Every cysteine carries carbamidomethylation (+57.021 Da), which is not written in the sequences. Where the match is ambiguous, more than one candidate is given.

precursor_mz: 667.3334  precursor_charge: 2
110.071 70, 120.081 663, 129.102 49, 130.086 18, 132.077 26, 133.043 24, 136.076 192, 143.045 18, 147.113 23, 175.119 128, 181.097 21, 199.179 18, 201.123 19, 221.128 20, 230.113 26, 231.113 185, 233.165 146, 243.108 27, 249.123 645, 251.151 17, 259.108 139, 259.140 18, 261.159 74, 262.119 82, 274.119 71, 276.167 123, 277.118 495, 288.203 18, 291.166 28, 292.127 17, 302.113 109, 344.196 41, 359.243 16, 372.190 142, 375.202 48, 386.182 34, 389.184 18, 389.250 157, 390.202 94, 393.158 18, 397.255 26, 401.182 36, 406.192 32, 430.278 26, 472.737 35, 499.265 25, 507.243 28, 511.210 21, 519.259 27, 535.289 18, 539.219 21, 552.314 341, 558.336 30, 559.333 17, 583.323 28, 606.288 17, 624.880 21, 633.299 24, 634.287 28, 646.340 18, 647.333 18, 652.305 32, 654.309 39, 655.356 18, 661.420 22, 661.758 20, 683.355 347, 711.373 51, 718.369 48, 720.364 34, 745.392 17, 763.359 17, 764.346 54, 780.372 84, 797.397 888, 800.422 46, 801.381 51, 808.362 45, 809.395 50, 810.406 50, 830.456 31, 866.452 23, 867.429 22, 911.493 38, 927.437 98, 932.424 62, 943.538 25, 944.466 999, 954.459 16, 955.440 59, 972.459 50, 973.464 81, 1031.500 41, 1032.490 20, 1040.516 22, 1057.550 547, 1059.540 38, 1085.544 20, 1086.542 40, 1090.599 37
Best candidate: EFLFNMYLTR
Chance of being right: 99%
Competing matches: none close
Calculated mass: 1332.6536 Da; Explained intensity: 73%; Backbone bonds with an ion: 8 of 9; Residues the ladder does not order: E1-F2
Ions assigned:
imm(F)	120.081
imm(Y)	136.076
y1	175.119
int. FL-CO	233.165
a2	249.123
b2-H2O	259.108
y2-NH3	259.140
int. FL	261.159
int. FN	262.119
y2	276.167
b2	277.118
b3-H2O	372.190
int. LFN	375.202
y3	389.250
b3	390.202
int. FNM	393.158
y7(2+)	472.737
b4-H2O	519.259
y4-NH3	535.289
y4	552.314
b5-H2O	633.299
b5-NH3	634.287
y5	683.355
b6-H2O	764.346
y6-NH3	780.372
y6	797.397
y7-NH3	927.437
y7	944.466
y8-NH3	1040.516
y8	1057.550

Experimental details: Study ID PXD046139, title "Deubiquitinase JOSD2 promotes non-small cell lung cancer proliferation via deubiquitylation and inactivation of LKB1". In terms of species, the sample is from Homo sapiens. Recorded for this sample: material: cell lysate affinity pull-down. Protein cleavage by trypsin. Which instrument and fragmentation? Q Exactive Plus and HCD.